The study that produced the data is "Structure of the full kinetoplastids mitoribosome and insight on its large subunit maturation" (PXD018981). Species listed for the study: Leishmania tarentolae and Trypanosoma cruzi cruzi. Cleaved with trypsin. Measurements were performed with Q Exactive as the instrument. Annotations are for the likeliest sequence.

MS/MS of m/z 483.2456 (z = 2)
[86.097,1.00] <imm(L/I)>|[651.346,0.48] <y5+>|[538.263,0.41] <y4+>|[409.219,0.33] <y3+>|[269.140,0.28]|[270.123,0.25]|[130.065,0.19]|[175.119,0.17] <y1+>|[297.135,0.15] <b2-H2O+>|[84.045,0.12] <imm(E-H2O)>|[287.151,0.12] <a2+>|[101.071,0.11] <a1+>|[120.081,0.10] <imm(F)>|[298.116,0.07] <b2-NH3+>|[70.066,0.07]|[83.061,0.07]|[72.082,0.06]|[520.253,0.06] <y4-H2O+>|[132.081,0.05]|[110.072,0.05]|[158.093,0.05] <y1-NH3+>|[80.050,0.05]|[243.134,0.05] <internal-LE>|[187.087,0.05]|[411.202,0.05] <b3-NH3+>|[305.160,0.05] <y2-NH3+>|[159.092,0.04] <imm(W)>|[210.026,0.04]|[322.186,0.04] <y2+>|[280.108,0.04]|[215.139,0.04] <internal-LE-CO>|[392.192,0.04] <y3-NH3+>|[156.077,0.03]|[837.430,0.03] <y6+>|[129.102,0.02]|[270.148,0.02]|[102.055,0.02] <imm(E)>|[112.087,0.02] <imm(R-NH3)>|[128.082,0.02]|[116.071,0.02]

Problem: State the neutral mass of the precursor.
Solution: Take the m/z, subtract 1.00728, multiply what remains by 2, and you get 964.477 Da.

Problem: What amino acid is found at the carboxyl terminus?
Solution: It is arginine (R).

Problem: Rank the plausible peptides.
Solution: QWLESFR [99%]

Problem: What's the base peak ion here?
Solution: That's imm(L/I) at m/z 86.097, in other words the immonium ion of leucine or isoleucine.